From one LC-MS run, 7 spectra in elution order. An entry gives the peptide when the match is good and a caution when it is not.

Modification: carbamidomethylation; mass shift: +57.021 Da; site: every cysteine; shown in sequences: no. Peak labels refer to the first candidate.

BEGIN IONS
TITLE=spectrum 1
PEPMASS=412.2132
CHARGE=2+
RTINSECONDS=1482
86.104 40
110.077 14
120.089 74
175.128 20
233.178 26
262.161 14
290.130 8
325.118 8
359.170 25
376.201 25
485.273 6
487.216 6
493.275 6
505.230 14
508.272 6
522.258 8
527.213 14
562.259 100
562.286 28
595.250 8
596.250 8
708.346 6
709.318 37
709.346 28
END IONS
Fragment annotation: {"262.161": "y2 +SR", "376.201": "y3 +N", "505.230": "y4 +E", "562.259": "y5 +G", "709.318": "y6 +F", "359.170": "y3-NH3", "487.216": "y4-H2O"}
ID: LFGENSR at M+1 [99%]

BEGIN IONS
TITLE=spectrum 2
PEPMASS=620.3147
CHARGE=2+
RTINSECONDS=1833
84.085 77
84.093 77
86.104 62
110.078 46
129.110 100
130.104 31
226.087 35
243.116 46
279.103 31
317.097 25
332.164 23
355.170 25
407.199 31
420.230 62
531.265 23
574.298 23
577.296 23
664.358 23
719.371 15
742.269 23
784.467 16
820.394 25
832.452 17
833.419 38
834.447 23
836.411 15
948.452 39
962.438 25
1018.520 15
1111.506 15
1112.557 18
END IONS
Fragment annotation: {"420.230": "y3 +CLK", "332.164": "y5²⁺ +N[+0.9840]Q", "833.419": "y7 +GI", "948.452": "y8 +D", "1111.506": "y9 +Y", "407.199": "b3 +KYD", "577.296": "b5 +GI", "820.394": "b7 +N[+0.9840]Q", "531.265": "y4-NH3", "962.438": "b8-H2O"}
ID: KYDGIN[+0.9840]QCLK [60%]; else KYDGINQ[+0.9840]CLK [35%]
The peaks do not settle the modification site.

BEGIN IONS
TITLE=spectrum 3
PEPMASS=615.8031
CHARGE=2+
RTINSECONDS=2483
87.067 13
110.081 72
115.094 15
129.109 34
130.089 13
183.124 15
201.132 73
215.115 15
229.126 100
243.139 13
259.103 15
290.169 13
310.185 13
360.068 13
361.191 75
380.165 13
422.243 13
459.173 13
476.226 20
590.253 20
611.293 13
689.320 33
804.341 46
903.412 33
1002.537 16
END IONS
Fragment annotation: {"361.191": "y3 +GER", "476.226": "y4 +N[+0.9840]", "590.253": "y5 +N", "689.320": "y6 +V", "804.341": "y7 +D", "903.412": "y8 +V", "229.126": "b2 +VE", "459.173": "y4-NH3", "310.185": "b3-H2O"}
ID: VEVVDVNN[+0.9840]GER [98%]

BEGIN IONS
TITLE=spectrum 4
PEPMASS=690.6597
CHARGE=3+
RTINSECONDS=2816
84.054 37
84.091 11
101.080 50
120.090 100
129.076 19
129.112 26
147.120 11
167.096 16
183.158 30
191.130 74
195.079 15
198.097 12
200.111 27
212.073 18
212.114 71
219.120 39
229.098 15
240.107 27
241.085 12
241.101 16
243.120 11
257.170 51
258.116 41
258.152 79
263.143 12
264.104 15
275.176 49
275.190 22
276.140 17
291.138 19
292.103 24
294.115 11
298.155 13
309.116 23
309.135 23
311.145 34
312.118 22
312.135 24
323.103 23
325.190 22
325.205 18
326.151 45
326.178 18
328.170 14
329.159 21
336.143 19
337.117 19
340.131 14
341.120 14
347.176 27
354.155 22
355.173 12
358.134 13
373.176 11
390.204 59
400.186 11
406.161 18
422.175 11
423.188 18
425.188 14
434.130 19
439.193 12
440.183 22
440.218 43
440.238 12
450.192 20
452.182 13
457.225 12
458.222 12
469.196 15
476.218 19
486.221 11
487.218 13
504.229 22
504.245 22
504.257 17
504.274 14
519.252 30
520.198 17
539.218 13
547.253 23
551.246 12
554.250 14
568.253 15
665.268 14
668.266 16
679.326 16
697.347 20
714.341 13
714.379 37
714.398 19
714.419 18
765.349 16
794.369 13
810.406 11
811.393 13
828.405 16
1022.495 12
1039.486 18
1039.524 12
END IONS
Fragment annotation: {"275.176": "y2 +QK", "390.204": "y3 +N[+0.9840]", "504.245": "y4 +N", "714.379": "y6 +PI", "828.405": "y7 +N", "1039.524": "y9 +PN", "219.120": "b2 +AF", "347.176": "b3 +Q", "476.218": "b4 +E", "547.253": "b5 +A", "258.152": "y2-NH3", "373.176": "y3-NH3", "487.218": "y4-NH3", "697.347": "y6-NH3", "811.393": "y7-NH3", "1022.495": "y9-NH3", "329.159": "b3-H2O", "325.190": "int. NPI", "326.151": "int. NNP", "328.170": "int. AQQ", "358.134": "int. NN[+0.9840]Q", "440.218": "int. PINN[+0.9840]"}
ID: AFQEAQQNNPNNPINN[+0.9840]QK [95%]

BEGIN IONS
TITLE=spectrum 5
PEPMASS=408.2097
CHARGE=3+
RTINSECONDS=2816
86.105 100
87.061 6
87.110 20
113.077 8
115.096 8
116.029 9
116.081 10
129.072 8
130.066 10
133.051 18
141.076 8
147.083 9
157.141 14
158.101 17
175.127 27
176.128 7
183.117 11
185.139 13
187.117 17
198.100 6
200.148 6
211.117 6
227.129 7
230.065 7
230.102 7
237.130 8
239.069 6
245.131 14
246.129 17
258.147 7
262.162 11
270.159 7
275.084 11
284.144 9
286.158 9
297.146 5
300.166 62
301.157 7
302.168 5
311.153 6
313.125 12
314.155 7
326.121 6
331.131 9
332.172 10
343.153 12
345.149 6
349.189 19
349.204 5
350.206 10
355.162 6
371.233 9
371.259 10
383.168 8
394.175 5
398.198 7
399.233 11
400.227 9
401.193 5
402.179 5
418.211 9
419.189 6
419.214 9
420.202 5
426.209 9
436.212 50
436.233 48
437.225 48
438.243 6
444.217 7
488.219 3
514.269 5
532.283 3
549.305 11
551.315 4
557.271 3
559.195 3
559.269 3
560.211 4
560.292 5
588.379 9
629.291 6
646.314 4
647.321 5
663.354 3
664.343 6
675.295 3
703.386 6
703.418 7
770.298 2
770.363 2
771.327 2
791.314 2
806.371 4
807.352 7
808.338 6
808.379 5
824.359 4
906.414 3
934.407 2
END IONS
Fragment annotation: {"175.127": "y1 +R", "262.162": "y2 +S", "349.189": "y3 +S", "436.212": "y4 +S", "549.305": "y5 +I", "663.354": "y6 +N", "332.172": "y6²⁺", "185.139": "b2 +IA", "300.166": "b3 +D", "399.233": "b4 +V", "559.269": "b5 +C", "158.101": "y1-NH3", "245.131": "y2-NH3", "418.211": "y4-H2O", "419.189": "y4-NH3", "532.283": "y5-NH3", "646.314": "y6-NH3", "806.371": "y7-NH3", "157.141": "a2", "371.233": "a4", "176.128": "y1 iso1", "647.321": "y6-NH3 iso1"}
ID: IADVCNISSSR at M+1 [85%]; else IADVCN[+0.9840]ISSSR [10%]
Either deamidation, or the instrument picked a heavier isotope.

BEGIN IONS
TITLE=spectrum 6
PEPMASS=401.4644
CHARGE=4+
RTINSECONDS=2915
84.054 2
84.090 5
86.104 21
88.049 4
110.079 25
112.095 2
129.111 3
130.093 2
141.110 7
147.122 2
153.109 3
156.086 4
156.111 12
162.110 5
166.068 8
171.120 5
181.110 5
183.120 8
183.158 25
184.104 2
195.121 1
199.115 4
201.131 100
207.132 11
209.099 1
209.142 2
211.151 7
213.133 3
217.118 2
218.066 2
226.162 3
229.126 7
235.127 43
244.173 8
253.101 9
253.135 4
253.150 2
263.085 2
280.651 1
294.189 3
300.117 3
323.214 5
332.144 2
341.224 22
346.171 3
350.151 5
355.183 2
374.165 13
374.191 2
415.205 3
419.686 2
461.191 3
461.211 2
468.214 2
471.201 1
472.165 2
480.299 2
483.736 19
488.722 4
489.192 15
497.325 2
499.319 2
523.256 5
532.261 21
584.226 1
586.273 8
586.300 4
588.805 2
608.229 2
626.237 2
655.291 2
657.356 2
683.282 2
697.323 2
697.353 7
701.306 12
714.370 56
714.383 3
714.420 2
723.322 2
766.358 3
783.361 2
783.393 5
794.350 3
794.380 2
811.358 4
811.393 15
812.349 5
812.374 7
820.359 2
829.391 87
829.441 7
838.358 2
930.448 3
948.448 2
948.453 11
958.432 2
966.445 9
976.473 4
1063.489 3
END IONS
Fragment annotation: {"244.173": "y2 +PK", "341.224": "y3 +P", "171.120": "y3²⁺", "497.325": "y4 +R", "657.356": "y5 +C", "714.370": "y6 +G", "829.391": "y7 +N[+0.9840]", "415.205": "y7²⁺", "966.445": "y8 +H", "483.736": "y8²⁺", "1063.489": "y9 +P", "532.261": "y9²⁺", "355.183": "y9³⁺", "588.805": "y10²⁺ +L", "229.126": "b2 +DI", "323.214": "y3-H2O", "480.299": "y4-NH3", "697.353": "y6-NH3", "812.374": "y7-NH3", "201.131": "a2", "350.151": "int. PHN[+0.9840]", "374.165": "int. GCR", "489.192": "int. N[+0.9840]GCR"}
ID: DITPLPHN[+0.9840]GCRPPK [85%]

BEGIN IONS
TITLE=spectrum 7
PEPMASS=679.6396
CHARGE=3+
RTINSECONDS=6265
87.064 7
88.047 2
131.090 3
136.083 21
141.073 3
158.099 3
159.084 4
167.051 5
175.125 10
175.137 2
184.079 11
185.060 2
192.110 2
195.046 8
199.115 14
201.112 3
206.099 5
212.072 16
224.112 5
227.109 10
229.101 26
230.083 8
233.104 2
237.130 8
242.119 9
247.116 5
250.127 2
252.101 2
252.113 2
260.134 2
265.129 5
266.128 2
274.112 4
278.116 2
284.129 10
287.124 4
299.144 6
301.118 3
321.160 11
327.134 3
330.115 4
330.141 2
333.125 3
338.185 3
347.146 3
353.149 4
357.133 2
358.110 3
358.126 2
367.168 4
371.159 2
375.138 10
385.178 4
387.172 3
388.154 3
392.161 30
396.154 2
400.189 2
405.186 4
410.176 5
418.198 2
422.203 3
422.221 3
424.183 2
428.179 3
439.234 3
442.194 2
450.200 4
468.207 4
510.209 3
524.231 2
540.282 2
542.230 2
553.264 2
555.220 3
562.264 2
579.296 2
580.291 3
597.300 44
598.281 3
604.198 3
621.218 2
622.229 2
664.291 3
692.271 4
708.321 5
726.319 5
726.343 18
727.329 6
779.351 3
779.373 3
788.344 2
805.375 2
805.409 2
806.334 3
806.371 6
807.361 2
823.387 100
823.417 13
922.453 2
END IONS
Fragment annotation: {"175.125": "y1 +R", "338.185": "y2 +Y", "439.234": "y3 +T", "540.282": "y4 +T", "597.300": "y5 +G", "299.144": "y5²⁺", "726.343": "y6 +E", "823.387": "y7 +P", "922.453": "y8 +V", "229.101": "b2 +NN", "392.161": "b3 +Y", "555.220": "b4 +Y", "727.329": "b6 +TA", "158.099": "y1-NH3", "321.160": "y2-NH3", "422.203": "y3-NH3", "579.296": "y5-H2O", "580.291": "y5-NH3", "708.321": "y6-H2O", "805.375": "y7-H2O", "806.371": "y7-NH3", "212.072": "b2-NH3", "375.138": "b3-NH3", "230.083": "int. DN", "278.116": "int. NY", "284.129": "int. PEG", "301.118": "int. ADN", "327.134": "int. YY", "385.178": "int. PEGT", "388.154": "int. SADN", "400.189": "int. ADNV", "410.176": "int. YYT-H2O", "428.179": "int. YYT", "542.230": "int. NYYT", "807.361": "y7-NH3 iso1"}
ID: NNYYTASADNVPEGTTYR at M+1 [60%]; else NNYYTASADN[+0.9840]VPEGTTYR [25%]
Either deamidation, or the instrument picked a heavier isotope.

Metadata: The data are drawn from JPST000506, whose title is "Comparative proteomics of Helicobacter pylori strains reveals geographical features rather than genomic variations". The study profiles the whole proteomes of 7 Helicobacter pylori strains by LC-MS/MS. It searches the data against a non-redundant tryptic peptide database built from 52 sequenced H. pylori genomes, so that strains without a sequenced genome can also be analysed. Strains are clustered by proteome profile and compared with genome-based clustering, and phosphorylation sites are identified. Sample conditions: organism: Helicobacter pylori. Protein digestion was performed with trypsin.